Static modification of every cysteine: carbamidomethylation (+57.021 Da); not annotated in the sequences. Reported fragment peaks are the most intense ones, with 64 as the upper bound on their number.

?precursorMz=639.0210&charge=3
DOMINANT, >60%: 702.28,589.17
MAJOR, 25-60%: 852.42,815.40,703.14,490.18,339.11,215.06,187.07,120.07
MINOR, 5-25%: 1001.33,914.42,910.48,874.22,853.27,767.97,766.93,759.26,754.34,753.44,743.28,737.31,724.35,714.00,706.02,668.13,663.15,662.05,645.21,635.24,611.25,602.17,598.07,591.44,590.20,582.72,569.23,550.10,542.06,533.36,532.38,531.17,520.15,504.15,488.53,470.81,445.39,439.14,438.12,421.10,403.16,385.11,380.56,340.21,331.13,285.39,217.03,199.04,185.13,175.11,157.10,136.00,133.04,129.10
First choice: EICFLPLQVLLVSNNR (confidence 99%)
Elemental formula: C86H143N23O24S
Monoisotopic mass: 1914.0397 Da
Source protein: Leucine-rich repeat and calponin homology domain-containing protein (Lrch, Q960C5)
Location: 163-178
Taxon: Drosophila melanogaster
Neutral mass: 1914.041 Da
Order taken from the database: E1-F4, P6-Q8
Peak labels: 702.28 y6; 589.17 y5; 490.18 y4; 815.40 y7; 120.07 Imm-F; 215.06 a2; 703.14 y6 isotope; 550.10 b4; 663.15 b5; 385.11 b3-H2O or y3-H2O; 914.42 y8; 645.21 b5-H2O; 403.16 y3; 175.11 y1; 590.20 y5 isotope; 1001.33 b8; 635.24 a5

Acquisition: The study's record names Drosophila melanogaster and Homo sapiens. Recorded for this sample: strain: S2. Digestion of the proteins employed trypsin. Recorded on Orbitrap Fusion. Low-resolution MS/MS; allow 0.5 m/z on fragment masses.